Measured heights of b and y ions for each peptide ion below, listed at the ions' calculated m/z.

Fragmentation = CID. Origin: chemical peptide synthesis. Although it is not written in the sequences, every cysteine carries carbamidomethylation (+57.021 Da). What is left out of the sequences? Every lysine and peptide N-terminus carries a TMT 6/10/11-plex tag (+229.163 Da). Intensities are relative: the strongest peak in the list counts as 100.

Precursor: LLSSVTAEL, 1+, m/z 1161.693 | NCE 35
343.254 3 b1
456.338 8 b2
543.370 9 b3
630.402 16 b4
729.471 28 b5
819.446 3 y8
830.518 35 b6
901.556 32 b7
1030.598 100 b8

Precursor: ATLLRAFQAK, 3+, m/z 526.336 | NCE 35
301.207 14 b1
376.276 50 y1
392.766 50 b5^2
402.255 14 b2
428.284 9 b6^2
447.313 100 y2
475.293 9 y6^2
501.819 18 b7^2
515.339 55 b3
531.835 9 y7^2
565.848 23 b8^2
575.371 50 y3
588.377 18 y8^2
601.366 14 b9^2
628.423 27 b4
638.901 64 y9^2
722.440 23 y4
793.477 36 y5

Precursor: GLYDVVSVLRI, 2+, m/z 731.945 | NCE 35
287.192 6 b1
400.276 9 b2
563.339 6 b3
587.388 6 y5
666.398 47 b10^2
678.366 100 b4
686.456 6 y6
777.434 16 b5
785.524 81 y7
876.503 16 b6
900.551 9 y8
963.535 9 b7
1062.603 3 b8
1063.615 16 y9
1175.687 6 b9
1176.699 6 y10

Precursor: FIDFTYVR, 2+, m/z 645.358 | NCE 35
274.187 1 y2
377.239 12 b1
437.251 3 y3
490.323 8 b2
538.298 3 y4
605.350 100 b3
685.367 99 y5
752.418 11 b4
800.394 9 y6
853.466 21 b5
913.478 14 y7
1016.529 21 b6
1115.597 17 b7

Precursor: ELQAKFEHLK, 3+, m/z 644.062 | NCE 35
188.642 2 y1^2
313.713 7 y3^2
359.213 24 b1
376.276 46 y1
378.234 2 y4^2
472.297 13 b2
489.360 41 y2
514.829 34 b5^2
588.363 36 b6^2
600.355 18 b3
626.419 74 y3
630.397 21 y6^2
652.884 100 b7^2
665.916 25 y7^2
671.393 9 b4
721.414 84 b8^2
729.945 29 y8^2
755.461 14 y4
777.956 25 b9^2
786.487 70 y9^2
902.530 13 y5
1028.651 3 b5
1175.719 3 b6
1304.761 8 b7
1441.820 1 b8

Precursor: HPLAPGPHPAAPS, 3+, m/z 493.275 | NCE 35
203.103 11 y2
232.645 1 b2^2
274.140 3 y3
289.187 10 b3^2
290.148 3 y6^2
324.705 32 b4^2
367.229 13 b1
401.742 2 b6^2
415.711 30 y9^2
442.230 8 y5
451.230 11 y10^2
464.282 3 b2
518.798 6 b8^2
556.298 9 y12^2
567.325 1 b9^2
577.366 9 b3
602.843 9 b10^2
638.362 100 b11^2
648.403 22 b4
676.341 1 y7
733.363 2 y8
830.416 21 y9
901.453 5 y10

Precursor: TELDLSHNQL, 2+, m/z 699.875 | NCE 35
374.203 4 y3
413.706 5 y7^2
460.260 4 b2
511.262 7 y4
513.277 11 b7^2
570.298 47 b8^2
573.345 2 b3
598.294 6 y5
634.328 100 b9^2
688.371 23 b4
711.378 8 y6
801.456 12 b5
888.488 15 b6
939.489 2 y8
1025.547 10 b7
1139.589 4 b8

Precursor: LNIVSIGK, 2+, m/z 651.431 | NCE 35
343.254 40 b1
376.276 27 y1
433.297 73 y2
457.297 68 b2
546.381 31 y3
570.381 77 b3
633.413 100 y4
669.450 64 b4
732.482 98 y5
756.482 37 b5
845.566 28 y6
869.566 19 b6
926.587 13 b7
959.609 68 y7

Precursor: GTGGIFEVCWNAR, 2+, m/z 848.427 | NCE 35
246.156 1 y2
287.192 8 b1
360.199 11 y3
388.239 11 b2
445.261 11 b3
502.282 31 b4
546.278 16 y4
597.790 2 y9^2
615.366 51 b5
626.301 14 y10^2
706.309 31 y5
762.435 40 b6
805.377 73 y6
891.477 100 b7
934.420 26 y7
990.546 57 b8
1081.488 53 y8
1150.576 37 b9
1194.572 10 y9
1251.594 15 y10
1308.615 31 y11
1336.656 11 b10
1409.663 18 y12
1450.699 13 b11
1521.736 22 b12

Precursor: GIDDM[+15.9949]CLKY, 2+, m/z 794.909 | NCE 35
287.192 5 b1
400.276 11 b2
515.303 85 b3
539.339 18 y2
630.330 100 b4
652.423 8 y3
704.372 66 b8^2
777.365 7 b5
812.454 8 y4
937.396 3 b6
959.489 43 y5
1050.480 7 b7
1074.516 39 y6
1189.543 8 y7
1302.627 2 y8

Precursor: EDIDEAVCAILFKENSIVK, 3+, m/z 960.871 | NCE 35
359.213 13 b1
376.276 39 y1
459.777 4 y6^2
474.240 69 b2
475.344 33 y2
587.324 22 b3
588.428 20 y3
638.405 15 y7^2
675.460 22 y4
702.351 87 b4
711.940 33 y8^2
768.482 46 y9^2
789.503 44 y5
825.024 13 y10^2
831.393 46 b5
860.542 22 y11^2
902.430 41 b6
918.546 56 y6
940.558 50 y12^2
982.034 57 b13^2
990.092 26 y13^2
1001.499 33 b7
1025.610 48 y14^2
1046.555 50 b14^2
1090.132 83 y15^2
1103.577 43 b15^2
1147.093 9 b16^2
1147.645 67 y16^2
1161.530 22 b8
1203.635 100 b17^2
1232.567 24 b9
1253.169 94 b18^2
1261.701 46 y18^2
1275.804 22 y7
1345.651 30 b10
1422.872 33 y8
1458.735 17 b11
1535.956 20 y9
1605.803 7 b12
1649.040 6 y10
1720.077 4 y11
1880.108 2 y12

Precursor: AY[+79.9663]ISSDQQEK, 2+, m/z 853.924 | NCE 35
301.207 8 b1
376.276 31 y1
505.318 15 y2
544.237 18 b2
633.377 12 y3
657.321 16 b3
703.824 2 y9^2
744.353 41 b4
761.435 82 y4
831.385 11 b5
876.462 9 y5
946.412 100 b6
963.494 12 y6
1050.526 27 y7
1074.471 10 b7
1163.611 11 y8
1202.529 8 b8
1331.572 17 b9
1406.640 5 y9

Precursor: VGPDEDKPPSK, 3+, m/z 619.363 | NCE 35
329.239 10 b1
376.276 4 y1
386.260 4 b2
463.308 3 y2
507.839 100 y5^2
560.361 9 y3
565.353 6 y6^2
598.340 29 b4
600.337 36 b7^2
629.874 25 y7^2
648.864 3 b8^2
657.413 32 y4
687.387 2 y8^2
727.382 5 b5
735.914 5 y9^2
740.906 2 b10^2
764.425 28 y10^2
842.409 59 b6
1014.671 2 y5
1199.667 1 b7